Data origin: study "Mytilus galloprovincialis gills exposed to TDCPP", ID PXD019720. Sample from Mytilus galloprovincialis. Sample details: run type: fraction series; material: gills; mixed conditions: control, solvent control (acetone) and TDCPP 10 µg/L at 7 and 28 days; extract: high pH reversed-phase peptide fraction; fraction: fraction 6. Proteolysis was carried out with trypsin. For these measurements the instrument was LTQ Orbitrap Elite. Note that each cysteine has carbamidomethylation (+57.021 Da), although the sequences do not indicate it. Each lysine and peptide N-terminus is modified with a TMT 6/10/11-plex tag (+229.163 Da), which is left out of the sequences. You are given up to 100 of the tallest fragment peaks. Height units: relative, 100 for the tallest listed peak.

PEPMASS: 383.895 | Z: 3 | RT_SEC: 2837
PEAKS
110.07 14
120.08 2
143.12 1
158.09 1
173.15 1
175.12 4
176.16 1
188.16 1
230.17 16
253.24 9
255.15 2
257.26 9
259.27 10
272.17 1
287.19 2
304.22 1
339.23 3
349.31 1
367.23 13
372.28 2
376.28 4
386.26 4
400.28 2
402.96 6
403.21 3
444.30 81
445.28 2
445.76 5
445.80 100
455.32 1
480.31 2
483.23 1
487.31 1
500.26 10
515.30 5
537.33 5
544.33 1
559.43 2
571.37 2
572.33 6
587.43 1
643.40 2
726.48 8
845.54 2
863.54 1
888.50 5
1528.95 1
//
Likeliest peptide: HLGIPNNR
How sure: 0.99
Lower-ranked matches: n/a
Modified residues: only the fixed ones
Formula: C47[13C]4H85N16[15N]O13
Theoretical neutral mass: 1148.6617 Da
Matched intensity: 20%
Backbone bonds with an ion: 6 of 7
Source protein: Uncharacterized protein (AM593_02237, A0A3L5TRJ4)
Residues: 25-32
Taxon: Mytilus galloprovincialis
Order taken from the database: none
Assigned peaks:
y1 175.12
y3 403.21
y4 500.26
b1 367.23
b2 480.31
b3 537.33
y1-NH3 158.09
y4-NH3 483.23
a1 339.23
imm. H 110.07
cleaved tag 230.17